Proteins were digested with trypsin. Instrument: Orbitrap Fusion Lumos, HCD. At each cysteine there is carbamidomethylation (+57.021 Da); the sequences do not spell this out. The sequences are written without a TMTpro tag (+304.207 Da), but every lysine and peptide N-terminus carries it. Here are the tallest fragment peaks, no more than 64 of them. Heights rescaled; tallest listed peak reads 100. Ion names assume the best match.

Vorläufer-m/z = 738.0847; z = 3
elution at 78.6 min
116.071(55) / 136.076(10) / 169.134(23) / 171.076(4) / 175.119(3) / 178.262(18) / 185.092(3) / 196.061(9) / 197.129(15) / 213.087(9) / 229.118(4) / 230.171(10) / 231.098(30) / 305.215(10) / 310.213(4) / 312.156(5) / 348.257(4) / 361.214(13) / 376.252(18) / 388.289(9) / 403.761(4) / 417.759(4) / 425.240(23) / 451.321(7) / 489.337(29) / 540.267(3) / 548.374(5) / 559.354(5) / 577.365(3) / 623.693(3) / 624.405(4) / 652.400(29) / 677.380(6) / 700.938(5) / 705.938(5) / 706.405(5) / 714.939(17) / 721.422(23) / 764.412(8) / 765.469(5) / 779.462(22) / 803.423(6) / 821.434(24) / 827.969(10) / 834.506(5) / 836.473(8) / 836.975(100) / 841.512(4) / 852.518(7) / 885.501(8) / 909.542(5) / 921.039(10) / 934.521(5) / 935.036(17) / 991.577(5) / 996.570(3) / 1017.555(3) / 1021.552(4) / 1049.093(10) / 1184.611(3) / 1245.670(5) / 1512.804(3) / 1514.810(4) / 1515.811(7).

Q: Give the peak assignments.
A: 116.07 (y1 +P); 231.10 (y2 +D); 376.25 (b1 +A); 489.34 (b2 +L); 652.40 (b3 +Y); 852.52 (b5 +SL); 909.54 (b6 +G); 996.57 (b7 +S); 714.94 (b8++ +K); 779.46 (b9++ +E); 836.98 (b10++ +D); 885.50 (b11++ +P); 935.04 (b12++ +V); 991.58 (b13++ +L); 1049.09 (b14++ +D); 213.09 (y2-H2O); 425.24 (y4-H2O); 721.42 (b4-H2O); 834.51 (b5-H2O); 705.94 (b8-H2O++); 827.97 (b10-H2O++); 348.26 (a1); 624.41 (a3); 169.13 (PV-CO internal); 197.13 (PV internal); 229.12 (LD internal); 310.21 (PVL internal); 312.16 (DPV internal); 559.35 (GSK-H2O internal); 577.37 (GSK internal); 677.38 (KED internal); 706.41 (GSKE internal); 764.41 (SKED internal); 136.08 (imm Y); 305.22 (intact tag)

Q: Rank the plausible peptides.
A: ALYSLGSKEDPVLDP
Confidence in the match: very strong, 99%

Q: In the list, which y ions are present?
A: y1 and y2.

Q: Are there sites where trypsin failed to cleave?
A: 1 (after K8).

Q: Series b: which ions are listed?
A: b1, b2, b3, b5, b6, b7, b8, b9, b10, b11, b12, b13 and b14.

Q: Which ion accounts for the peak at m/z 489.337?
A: Peak m/z 489.337 -> b2: the first 2 residues (AL), charge 1+.